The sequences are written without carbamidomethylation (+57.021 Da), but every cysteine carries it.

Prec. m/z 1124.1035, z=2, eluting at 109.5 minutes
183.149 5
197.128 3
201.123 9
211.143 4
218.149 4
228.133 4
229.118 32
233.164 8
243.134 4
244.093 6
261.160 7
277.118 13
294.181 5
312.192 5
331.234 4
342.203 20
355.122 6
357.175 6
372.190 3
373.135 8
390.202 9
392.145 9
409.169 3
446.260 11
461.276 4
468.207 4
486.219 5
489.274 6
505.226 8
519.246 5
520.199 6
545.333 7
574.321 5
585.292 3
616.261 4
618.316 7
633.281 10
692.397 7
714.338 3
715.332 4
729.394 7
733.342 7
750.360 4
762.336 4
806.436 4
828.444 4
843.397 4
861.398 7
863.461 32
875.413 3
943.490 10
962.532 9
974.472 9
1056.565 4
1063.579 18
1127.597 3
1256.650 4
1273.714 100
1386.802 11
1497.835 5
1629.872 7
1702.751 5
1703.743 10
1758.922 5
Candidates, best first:
* VELFEDQLPITVGNFVDLAK (confidence 99%)
Modifications: none | Monoisotopic mass: 2246.1835 Da | Explained intensity: 81% | Bonds covered: 16 of 19 | Protein: Peptidyl-prolyl cis-trans isomerase (PANT1444_LOCUS16962, A0A6T7TC19) | Species: Phaeocystis antarctica | Observed mass: 2246.192 Da | Residues whose order the peaks leave open: V1-E2, P9-I10, A19-K20
Peak identities: 1273.714 y12, 863.461 y8, 229.118 b2, 342.203 b3, 1063.579 y10, 277.118 internal FE, 1386.802 y13, 446.260 y4, 962.532 y9, 974.472 b8, 201.123 a2, 392.145 internal FED, 390.202 internal ELF, 505.226 internal LFED, 373.135 internal EDQ, 233.164 internal LF-CO, 545.333 y5, 261.160 internal LF, 861.398 b7, 692.397 y6, 618.316 b5, 733.342 b6, 1629.872 y15, 244.093 internal DQ, 357.175 internal DQL, 355.122 internal EDQ-H2O, 489.274 b4, 519.246 internal ELFE, 1497.835 y14-NH3, 294.181 internal PIT-H2O, 312.192 internal PIT, 1758.922 y16, 486.219 internal EDQL, 183.149 internal LP-CO, 243.134 internal EL, 331.234 y3, 218.149 y2, 461.276 a4, 843.397 b7-H2O, 211.143 internal LP, 806.436 y7, 715.332 b6-H2O, 372.190 internal TVGN

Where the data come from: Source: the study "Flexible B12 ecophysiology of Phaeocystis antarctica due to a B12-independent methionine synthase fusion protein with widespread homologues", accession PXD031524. Organism: Phaeocystis antarctica. The proteins underwent trypsin digestion. Measurements were performed with Q Exactive as the instrument.